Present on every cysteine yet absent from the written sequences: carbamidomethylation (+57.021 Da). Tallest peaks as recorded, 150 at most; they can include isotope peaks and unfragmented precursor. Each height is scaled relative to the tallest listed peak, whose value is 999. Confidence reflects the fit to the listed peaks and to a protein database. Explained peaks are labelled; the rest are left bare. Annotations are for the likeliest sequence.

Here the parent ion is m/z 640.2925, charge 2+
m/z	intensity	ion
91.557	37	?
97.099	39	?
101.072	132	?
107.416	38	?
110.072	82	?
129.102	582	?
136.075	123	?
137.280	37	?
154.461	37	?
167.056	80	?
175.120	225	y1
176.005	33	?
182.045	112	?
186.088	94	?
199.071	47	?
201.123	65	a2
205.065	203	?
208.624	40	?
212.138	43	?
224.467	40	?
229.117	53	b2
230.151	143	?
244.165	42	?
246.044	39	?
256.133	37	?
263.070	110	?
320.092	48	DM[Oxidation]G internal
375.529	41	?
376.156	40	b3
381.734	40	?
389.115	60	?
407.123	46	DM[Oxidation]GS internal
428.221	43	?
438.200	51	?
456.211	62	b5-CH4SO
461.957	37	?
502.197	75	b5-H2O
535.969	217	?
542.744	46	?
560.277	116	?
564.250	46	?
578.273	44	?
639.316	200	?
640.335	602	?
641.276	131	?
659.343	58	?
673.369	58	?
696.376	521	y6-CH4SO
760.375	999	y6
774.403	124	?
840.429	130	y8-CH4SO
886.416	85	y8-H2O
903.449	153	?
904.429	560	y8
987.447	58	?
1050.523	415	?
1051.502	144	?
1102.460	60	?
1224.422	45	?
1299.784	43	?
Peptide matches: {"IDM[Oxidation]GSPNM[Oxidation]NLR": "high, 90%"}
Molecular formula: C50H86N16O19S2
Cleavages seen: 4 of 10
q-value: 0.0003
Organism: Pseudomonas aeruginosa
Measured neutral mass: 1278.570 Da
Residues the ladder does not order: I1-D2, G4-S5, P6-L10

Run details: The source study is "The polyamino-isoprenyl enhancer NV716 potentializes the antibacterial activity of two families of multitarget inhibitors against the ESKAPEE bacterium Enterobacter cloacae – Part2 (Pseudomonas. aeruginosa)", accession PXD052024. The sample material stems from Pseudomonas aeruginosa BWHPSA046. Peptides were produced with trypsin as the protease. Instrument | Q Exactive Plus. Fragment peaks have been charge-reduced to 1+ wherever their charge could be determined.